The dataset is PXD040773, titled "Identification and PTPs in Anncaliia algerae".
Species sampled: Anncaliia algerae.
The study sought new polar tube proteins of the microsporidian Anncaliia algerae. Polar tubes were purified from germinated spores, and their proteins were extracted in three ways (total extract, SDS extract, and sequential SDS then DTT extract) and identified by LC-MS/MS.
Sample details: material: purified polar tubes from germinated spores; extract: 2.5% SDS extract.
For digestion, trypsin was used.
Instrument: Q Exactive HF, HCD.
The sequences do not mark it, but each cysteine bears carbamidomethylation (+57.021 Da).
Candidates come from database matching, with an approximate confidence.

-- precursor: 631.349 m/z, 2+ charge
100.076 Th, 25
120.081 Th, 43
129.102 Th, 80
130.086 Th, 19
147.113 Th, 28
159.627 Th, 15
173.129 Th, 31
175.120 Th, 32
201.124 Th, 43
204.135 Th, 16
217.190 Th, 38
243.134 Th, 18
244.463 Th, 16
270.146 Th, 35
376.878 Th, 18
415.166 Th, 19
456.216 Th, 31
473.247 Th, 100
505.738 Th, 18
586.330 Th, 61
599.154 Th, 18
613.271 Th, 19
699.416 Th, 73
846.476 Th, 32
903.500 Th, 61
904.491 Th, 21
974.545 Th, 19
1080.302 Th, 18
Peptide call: LSSAGFIIPNSR
Reliability: 99%
PTMs: none; Explained intensity: 59%; Bonds covered: 8 of 11; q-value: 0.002; Source protein: Uncharacterized protein (H312_03032, A0A059EXF8); Neutral mass: 1260.683 Da; Order not shown by the fragments: L1-S2, P9-S11
Peak identities: imm F 120.081, a(2)+ 173.129, y(1)+ 175.120, b(2)+ 201.124, b(3)-H2O+ 270.146, y(4)-NH3+ 456.216, y(4)+ 473.247, y(5)+ 586.330, y(6)+ 699.416, y(7)+ 846.476, y(8)+ 903.500, y(9)+ 974.545